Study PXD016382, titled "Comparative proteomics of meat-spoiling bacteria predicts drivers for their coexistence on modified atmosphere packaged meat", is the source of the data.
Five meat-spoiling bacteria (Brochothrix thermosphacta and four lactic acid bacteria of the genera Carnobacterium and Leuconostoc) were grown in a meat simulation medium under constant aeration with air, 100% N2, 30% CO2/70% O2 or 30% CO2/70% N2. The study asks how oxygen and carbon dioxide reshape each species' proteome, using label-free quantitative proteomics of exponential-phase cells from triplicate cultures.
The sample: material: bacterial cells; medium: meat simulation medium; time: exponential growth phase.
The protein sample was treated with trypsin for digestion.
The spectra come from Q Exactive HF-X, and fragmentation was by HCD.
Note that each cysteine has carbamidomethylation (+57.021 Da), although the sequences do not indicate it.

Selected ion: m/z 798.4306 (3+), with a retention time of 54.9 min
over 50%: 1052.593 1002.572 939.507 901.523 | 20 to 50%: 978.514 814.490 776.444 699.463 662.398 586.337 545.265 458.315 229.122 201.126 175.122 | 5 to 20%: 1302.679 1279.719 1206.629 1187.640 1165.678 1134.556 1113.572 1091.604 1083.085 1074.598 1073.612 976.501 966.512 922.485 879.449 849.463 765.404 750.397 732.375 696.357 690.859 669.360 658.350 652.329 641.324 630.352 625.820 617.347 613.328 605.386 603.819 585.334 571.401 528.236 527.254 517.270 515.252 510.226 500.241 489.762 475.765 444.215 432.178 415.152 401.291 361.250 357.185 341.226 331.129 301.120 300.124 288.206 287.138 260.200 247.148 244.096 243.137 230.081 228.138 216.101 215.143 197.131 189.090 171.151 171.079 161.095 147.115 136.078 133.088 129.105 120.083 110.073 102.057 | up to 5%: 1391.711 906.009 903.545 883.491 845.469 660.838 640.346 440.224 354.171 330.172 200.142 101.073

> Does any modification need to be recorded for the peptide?
No reportable modification.

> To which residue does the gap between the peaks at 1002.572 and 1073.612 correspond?
With a residue mass of 71.037, alanine (A) matches the gap of 71.040.

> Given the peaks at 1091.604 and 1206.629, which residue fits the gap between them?
A residue mass of 115.027, that of aspartate (D), matches the observed gap of 115.025.

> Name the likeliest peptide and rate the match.
VETNAIHNVLDNATSDQLGLIR (prob. 99%)

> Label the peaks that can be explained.
Q immonium = 101.07; E immonium = 102.06; H immonium = 110.07; y1 = 175.12; a2 = 201.13; b2 = 229.12; internal TNA = 287.14; y2 = 288.21; internal DNA = 301.12; b3 = 330.17; internal SDQ = 331.13; y3 = 401.29; b8++ = 440.22; b4 = 444.22; y4 = 458.32; b9++ = 489.76; b5 = 515.25; y5 = 571.40; b11++ = 603.82; b12-NH3++ = 652.33; b12++ = 660.84; b13++ = 696.36; y6 = 699.46; b7 = 765.40; y7 = 814.49; b8 = 879.45; y8 = 901.52; b9 = 978.51; y9 = 1002.57; y10 = 1073.61; y20++ = 1083.09; b10 = 1091.60; b11 = 1206.63; y12 = 1302.68; b13 = 1391.71
Probable second peptide in the scan: TSENLIYNGPFTLK [z=2] - y1 = 147.12; b2 = 189.09; y2 = 260.20; y3 = 361.25; b4 = 432.18; b5 = 545.27; b6 = 658.35; y6 = 662.40; y7 = 776.44; y8 = 939.51; y9 = 1052.59; y10 = 1165.68; y11 = 1279.72